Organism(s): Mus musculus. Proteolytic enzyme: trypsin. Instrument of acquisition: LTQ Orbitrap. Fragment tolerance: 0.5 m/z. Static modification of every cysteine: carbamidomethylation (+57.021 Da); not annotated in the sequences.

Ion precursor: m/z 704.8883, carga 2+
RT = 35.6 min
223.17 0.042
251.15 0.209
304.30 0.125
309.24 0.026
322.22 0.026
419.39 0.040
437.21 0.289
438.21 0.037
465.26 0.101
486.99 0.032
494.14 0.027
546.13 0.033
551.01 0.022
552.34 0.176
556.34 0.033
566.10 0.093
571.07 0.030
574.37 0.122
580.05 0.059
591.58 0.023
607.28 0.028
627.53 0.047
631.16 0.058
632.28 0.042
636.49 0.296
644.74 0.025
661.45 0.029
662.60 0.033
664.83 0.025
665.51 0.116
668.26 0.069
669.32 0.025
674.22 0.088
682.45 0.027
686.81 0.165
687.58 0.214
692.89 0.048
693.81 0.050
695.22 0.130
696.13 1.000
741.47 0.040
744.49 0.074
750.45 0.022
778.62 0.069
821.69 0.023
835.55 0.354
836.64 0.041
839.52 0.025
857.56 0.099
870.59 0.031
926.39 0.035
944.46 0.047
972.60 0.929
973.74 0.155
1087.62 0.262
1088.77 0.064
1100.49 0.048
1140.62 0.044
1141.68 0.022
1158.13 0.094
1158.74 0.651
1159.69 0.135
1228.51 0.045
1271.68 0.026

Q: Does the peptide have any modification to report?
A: Yes, namely a heavy SILAC label on R13.

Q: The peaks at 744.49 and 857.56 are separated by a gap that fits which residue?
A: The residue matching the gap of 113.07 is leucine or isoleucine (L/I), residue mass 113.08.

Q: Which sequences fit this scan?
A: HLADHGLLSGVQR(+6.02) (confidence 0.99)

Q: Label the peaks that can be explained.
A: 223.17 -> a2+, 251.15 -> b2+, 304.30 -> b3-H2O+, 309.24 -> y2+, 322.22 -> b3+, 419.39 -> b4-H2O+, 437.21 -> b4+, 438.21 -> b4+ isotope, 465.26 -> y4+, 486.99 -> y9++, 552.34 -> y5+, 556.34 -> b5-H2O+, 574.37 -> b5+, 580.05 -> y11++, 631.16 -> b6+, 636.49 -> y12++, 665.51 -> y6+, 696.13 -> parent-H2O++, 744.49 -> b7+, 778.62 -> y7+, 835.55 -> y8+, 836.64 -> y8+ isotope, 839.52 -> b8-H2O+, 857.56 -> b8+, 926.39 -> b9-H2O+, 944.46 -> b9+, 972.60 -> y9+, 973.74 -> y9+ isotope, 1087.62 -> y10+, 1088.77 -> y10+ isotope, 1100.49 -> b11+, 1140.62 -> y11-H2O+, 1158.74 -> y11+, 1159.69 -> y11+ isotope, 1228.51 -> b12+, 1271.68 -> y12+

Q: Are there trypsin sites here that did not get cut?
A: No missed cleavages.

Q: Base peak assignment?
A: The signal at m/z 696.13 corresponds to parent-H2O++, namely the whole peptide after loss of water.